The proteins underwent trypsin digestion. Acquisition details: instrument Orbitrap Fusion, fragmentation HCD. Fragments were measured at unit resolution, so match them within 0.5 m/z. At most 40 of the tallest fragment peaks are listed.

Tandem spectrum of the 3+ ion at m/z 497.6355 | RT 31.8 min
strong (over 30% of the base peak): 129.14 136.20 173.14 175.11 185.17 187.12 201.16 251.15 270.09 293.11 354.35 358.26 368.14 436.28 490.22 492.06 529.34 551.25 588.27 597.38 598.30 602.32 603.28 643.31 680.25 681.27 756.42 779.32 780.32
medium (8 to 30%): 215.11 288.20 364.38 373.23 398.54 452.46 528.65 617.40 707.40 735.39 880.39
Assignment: SLRQLHLNQLIR [near certain]
Mods: none
Chemical formula: C65H115N23O17
Error: +0.4 ppm
Bond coverage: 7 of 11
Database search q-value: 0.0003
Protein match: DNA replication licensing factor MCM2 (Mcm2, P97310)
Location: 296-307
Taxon: Mus musculus
Precursor neutral mass: 1489.885 Da
Order not shown by the fragments: S1-L5
Marked peaks: 175.11: y1+; 288.20: y2+; 529.34: y4+; 643.31: y5+; 756.42: y6+; 598.30: b5+; 735.39: b6+; 368.14: b6++; 364.38: b9+++; 602.32: b10++; 173.14: a2+; 707.40: a6+; 201.16: b2+ or y3++